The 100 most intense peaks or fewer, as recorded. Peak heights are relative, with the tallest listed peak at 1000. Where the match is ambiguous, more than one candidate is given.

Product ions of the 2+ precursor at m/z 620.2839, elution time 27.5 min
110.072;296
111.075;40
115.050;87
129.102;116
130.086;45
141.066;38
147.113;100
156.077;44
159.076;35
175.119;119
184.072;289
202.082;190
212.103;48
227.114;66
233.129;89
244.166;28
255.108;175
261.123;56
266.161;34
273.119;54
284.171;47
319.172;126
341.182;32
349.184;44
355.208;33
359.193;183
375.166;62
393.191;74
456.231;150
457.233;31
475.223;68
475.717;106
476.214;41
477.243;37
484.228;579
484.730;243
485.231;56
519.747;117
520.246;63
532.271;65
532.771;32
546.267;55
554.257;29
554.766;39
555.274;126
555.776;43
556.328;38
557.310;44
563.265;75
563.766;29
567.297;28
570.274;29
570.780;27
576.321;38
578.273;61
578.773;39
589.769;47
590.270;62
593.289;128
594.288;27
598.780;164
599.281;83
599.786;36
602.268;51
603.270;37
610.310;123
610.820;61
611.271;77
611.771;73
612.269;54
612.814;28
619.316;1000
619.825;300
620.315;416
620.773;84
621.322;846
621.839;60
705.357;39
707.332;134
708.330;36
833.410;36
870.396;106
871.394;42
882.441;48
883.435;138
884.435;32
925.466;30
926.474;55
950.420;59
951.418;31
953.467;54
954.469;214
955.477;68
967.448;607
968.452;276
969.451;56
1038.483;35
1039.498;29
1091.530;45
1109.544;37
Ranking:
1. (carb)-ASAPYNHHGSR (99%)
Mods: carbamylation on the N-terminus
Elemental formula: C51H74N20O17
Mass error: -0.7 ppm
Bonds covered: 9 of 10
Organism: Homo sapiens
Assigned peaks: 175.119 -> y1 | 319.172 -> y3 | 456.231 -> y4 | 593.289 -> y5 | 707.332 -> y6 | 870.396 -> y7 | 967.448 -> y8 | 484.228 -> y8^2 | 1038.483 -> y9 | 519.747 -> y9^2 | 563.265 -> y10^2 | 115.050 -> b1 | 202.082 -> b2 | 273.119 -> b3 | 950.420 -> y8-NH3 | 475.223 -> y8-H2O^2 | 475.717 -> y8-NH3^2 | 554.257 -> y10-H2O^2 | 184.072 -> b2-H2O | 255.108 -> b3-H2O | 141.066 -> internal-SA-H2O | 159.076 -> internal-SA | 233.129 -> internal-PY-CO | 261.123 -> internal-PY | 375.166 -> internal-PYN | 110.072 -> imm(H) | 111.075 -> imm(H) 13C | 457.233 -> y4 13C | 476.214 -> y8-NH3^2 13C | 484.730 -> y8^2 13C | 485.231 -> y8^2 13C2 | 520.246 -> y9^2 13C | 563.766 -> y10^2 13C | 594.288 -> y5 13C | 708.330 -> y6 13C | 871.394 -> y7 13C | 951.418 -> y8-NH3 13C | 968.452 -> y8 13C | 969.451 -> y8 13C2

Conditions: Taxonomy: Homo sapiens. Enzyme used for proteolysis: trypsin. Dissociation method: HCD.